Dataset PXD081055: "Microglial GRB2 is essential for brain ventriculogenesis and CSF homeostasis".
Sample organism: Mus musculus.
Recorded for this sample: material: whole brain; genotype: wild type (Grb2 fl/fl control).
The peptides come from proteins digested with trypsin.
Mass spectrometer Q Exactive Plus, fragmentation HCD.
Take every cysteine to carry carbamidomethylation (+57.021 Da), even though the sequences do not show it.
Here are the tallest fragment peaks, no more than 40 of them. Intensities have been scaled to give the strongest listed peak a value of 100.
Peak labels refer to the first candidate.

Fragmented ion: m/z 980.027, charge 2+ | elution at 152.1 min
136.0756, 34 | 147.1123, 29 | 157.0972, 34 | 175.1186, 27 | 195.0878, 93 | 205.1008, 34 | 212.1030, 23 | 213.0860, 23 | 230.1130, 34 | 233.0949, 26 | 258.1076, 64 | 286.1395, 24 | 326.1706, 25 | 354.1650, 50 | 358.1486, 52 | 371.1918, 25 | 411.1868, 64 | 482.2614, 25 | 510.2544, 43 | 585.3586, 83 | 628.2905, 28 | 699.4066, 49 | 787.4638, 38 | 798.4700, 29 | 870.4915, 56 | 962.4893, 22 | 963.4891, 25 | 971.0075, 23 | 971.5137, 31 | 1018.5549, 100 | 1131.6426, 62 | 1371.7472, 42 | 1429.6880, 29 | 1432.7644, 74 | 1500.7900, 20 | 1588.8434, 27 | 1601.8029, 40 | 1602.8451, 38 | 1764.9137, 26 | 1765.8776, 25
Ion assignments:
147.1123,y1 +K
585.3586,y5
699.4066,y6 +N
798.4700,y7 +V
1018.5549,y9 +GY
1131.6426,y10 +L
1432.7644,y13 +SDV
1588.8434,y15 +GV
258.1076,b2 +QE
371.1918,b3 +L
354.1650,b3-NH3
411.1868,b4-NH3
510.2544,b5-NH3
230.1130,a2
971.5137,precursor-NH3²⁺
157.0972,internal-GV
212.1030,internal-NP
213.0860,internal-PD
326.1706,internal-PDL
136.0756,imm Y
Candidate: QELGVSDVLGYVNPDLLK - 0.99
Calculated mass: 1958.0361 Da
Intensity explained: 57%
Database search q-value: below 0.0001
Protein's organism: Mus musculus
Observed mass: 1958.039 Da
Order not fixed by the main ion series: Q1-E2, G4-V5, S6-V8, G10-Y11, P14-L17